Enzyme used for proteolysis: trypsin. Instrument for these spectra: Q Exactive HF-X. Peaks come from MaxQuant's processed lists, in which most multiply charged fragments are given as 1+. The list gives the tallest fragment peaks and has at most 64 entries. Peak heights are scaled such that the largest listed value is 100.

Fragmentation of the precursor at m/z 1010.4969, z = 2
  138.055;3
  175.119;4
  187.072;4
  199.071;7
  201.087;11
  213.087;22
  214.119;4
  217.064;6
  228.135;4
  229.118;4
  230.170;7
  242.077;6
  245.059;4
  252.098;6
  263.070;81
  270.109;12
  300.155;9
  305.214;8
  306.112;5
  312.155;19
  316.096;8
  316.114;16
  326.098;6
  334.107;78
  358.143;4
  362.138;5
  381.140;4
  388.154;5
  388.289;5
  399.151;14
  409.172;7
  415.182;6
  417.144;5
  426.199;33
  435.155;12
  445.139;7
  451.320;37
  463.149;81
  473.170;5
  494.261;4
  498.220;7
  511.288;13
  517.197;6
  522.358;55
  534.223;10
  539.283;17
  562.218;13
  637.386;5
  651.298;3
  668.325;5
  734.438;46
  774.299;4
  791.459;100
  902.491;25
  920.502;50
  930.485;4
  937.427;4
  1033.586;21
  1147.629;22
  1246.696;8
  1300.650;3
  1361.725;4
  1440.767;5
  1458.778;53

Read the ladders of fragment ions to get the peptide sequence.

A neutral mass of 2018.979 Da follows from the precursor at m/z 1010.4969 with charge 2+.

y series, C-terminal end first, starting from the mass of water plus a proton (19.018):
y1 451.320: +432.302 = K(+304.21)
y2 522.358: +71.038 = A
y3 637.386: +115.028 = D
y4 734.438: +97.052 = P
y5 791.459: +57.021 = G
y6 920.502: +129.043 = E
y7 1033.586: +113.084 = L/I
y8 1147.629: +114.043 = N
y9 1246.696: +99.067 = V
y10 1361.725: +115.029 = D
y11 1458.778: +97.053 = P
Subtract the last y ion from the whole peptide (MH+): 561.21 = residues left unassigned

Reading from the N-terminal end, the b series starts at a proton (1.007):
b2 263.070: +262.063 = a gap that may be D + M(+15.99), or M + M (this step gives no order)
b3 334.107: +71.037 = A
b4 463.149: +129.042 = E
b5 562.218: +99.069 = V
b7 774.299: +212.081 = a gap that may be D + P (this step gives no order)

From these steps alone: <262.063>AEVPDVNLEGPDAK(tmtpro). L stands for leucine or isoleucine, which have the same mass.

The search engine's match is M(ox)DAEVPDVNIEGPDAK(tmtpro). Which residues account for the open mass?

262.063 Da is M(ox)D, whose residues add up to 262.062.
Peptide mass: 2018.979 Da (calculated).

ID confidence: very high, 99%
Annotated peaks:
187.07 → internal-DA
199.07 → b2-CH4SO
201.09 → internal-AE
213.09 → internal-PD
214.12 → internal-VN
228.14 → internal-NI
229.12 → internal-EV
245.06 → b2-H2O
263.07 → b2
270.11 → b3-CH4SO
300.16 → internal-AEV
305.21 → whole tag
306.11 → a3
312.16 → internal-VPD
316.10 → b3-H2O
316.11 → internal-DAE
334.11 → b3
399.15 → b4-CH4SO
415.18 → internal-DAEV
426.20 → internal-PDVN
435.16 → a4
445.14 → b4-H2O
451.32 → y1
463.15 → b4
498.22 → b5-CH4SO
522.36 → y2
534.22 → a5
539.28 → internal-PDVNI
562.22 → b5
637.39 → y3
668.33 → internal-PDVNIE
734.44 → y4
774.30 → b7
791.46 → y5
902.49 → y6-H2O
920.50 → y6
1033.59 → y7
1147.63 → y8
1246.70 → y9
1361.73 → y10
1440.77 → y11-H2O
1458.78 → y11